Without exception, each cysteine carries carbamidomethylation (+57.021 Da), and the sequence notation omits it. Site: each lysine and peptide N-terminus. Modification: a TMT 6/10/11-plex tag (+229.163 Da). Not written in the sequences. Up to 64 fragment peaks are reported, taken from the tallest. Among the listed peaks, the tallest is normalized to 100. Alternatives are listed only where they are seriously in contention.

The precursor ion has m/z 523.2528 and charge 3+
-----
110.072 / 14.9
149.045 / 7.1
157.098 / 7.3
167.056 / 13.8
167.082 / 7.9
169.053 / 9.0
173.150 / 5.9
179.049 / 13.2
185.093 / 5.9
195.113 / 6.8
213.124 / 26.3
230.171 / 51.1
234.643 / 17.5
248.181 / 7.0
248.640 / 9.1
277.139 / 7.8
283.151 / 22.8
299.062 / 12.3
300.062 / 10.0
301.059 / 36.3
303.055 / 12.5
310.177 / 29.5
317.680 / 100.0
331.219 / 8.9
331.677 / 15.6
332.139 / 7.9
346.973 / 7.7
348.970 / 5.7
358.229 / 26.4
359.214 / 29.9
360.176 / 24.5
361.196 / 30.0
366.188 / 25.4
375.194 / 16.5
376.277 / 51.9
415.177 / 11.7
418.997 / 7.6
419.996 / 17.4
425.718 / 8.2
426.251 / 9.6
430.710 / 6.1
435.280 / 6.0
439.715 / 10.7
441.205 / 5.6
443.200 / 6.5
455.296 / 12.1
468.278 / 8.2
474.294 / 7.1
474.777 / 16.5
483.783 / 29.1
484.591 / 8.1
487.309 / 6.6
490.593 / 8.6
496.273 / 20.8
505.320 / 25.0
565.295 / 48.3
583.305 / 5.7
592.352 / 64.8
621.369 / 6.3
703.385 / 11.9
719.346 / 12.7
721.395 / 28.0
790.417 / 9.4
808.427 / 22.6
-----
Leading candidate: EHS(+79.97)PSESEK (secure)
Modifications: phosphorylation on S3; Elemental formula: C57[13C]8H105N14[15N]2O26P; Calculated monoisotopic mass: 1566.7333 Da; Matched intensity: 47%; Protein: Transcriptional repressor NF-X1 (Nfx1, B1AY10); Location: 145-153; Species: Mus musculus
Peak labels:
  110.072 Imm-H
  157.098 internal-PS-CO
  167.082 internal-PS-H2O
  185.093 internal-PS
  230.171 intact tag
  248.640 b2²⁺
  283.151 b3-H3PO4²⁺
  331.219 a1
  331.677 b4-H3PO4²⁺
  332.139 b3²⁺
  359.214 b1
  375.194 b5-H3PO4²⁺
  376.277 y1
  415.177 b5-H2O²⁺
  439.715 b6-H3PO4²⁺
  468.278 a2
  487.309 y2-H2O
  490.593 parent-H3PO4³⁺
  496.273 b2
  505.320 y2
  565.295 b3-H3PO4
  592.352 y3
  703.385 y4-H2O
  721.395 y4
  790.417 y5-H2O
  808.427 y5

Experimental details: The sample derives from Mus musculus. Recorded for this sample: strain: C57BL/6J; material: pancreatic islets.